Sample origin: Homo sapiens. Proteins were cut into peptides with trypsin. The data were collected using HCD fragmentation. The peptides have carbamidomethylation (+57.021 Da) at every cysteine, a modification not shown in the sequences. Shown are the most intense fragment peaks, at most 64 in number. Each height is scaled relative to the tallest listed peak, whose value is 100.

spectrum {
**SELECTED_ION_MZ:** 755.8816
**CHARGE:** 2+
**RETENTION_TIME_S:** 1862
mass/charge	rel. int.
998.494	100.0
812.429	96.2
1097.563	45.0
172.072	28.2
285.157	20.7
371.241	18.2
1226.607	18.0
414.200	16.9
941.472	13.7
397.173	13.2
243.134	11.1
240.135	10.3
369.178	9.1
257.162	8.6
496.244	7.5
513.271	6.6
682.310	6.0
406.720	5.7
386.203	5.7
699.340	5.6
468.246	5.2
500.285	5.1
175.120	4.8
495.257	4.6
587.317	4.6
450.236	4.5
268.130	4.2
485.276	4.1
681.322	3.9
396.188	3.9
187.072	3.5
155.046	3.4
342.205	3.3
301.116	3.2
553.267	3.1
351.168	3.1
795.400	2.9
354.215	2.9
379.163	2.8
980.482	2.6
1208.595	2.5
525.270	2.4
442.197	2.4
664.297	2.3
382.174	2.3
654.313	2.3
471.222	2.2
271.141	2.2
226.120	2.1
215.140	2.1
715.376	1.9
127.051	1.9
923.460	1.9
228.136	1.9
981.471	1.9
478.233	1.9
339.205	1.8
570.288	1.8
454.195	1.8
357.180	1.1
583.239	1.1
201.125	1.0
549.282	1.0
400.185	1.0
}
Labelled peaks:
b2-17	155.046
b2	172.072
y1	175.120
int. GE	187.072
int. LE-28	215.140
int. PQ	226.120
int. NL	228.136
int. LE	243.134
a3	257.162
b3-17	268.130
b3	285.157
int. LEV	342.205
y3-17	354.215
int. NLE	357.180
y3	371.241
a4	386.203
b4-18	396.188
b4-17	397.173
y7^2	406.720
b4	414.200
int. EPQS	442.197
a5	485.276
b5-18	495.257
b5-17	496.244
y4	500.285
b5	513.271
y10^2	549.282
b6-17	553.267
b6	570.288
y5	587.317
b7-18	681.322
b7-17	682.310
b7	699.340
y6	715.376
y7-17	795.400
y7	812.429
y8-18	923.460
y8	941.472
y9-18	980.482
y9-17	981.471
y9	998.494
y10	1097.563
y11-18	1208.595
y11	1226.607
Likeliest peptide: GNLEVGEPQSEPVR
Reliability: secure, 99%
Mods: none
Chemical formula: C63H103N19O24
Monoisotopic mass: 1509.7423 Da
Cleavages seen: 11 of 13
Protein: F-box only protein 34 (FBXO34, Q9NWN3)
Position in protein: 265-278
Organism: Homo sapiens
Order not fixed by the main ion series: G1-N2, P12-V13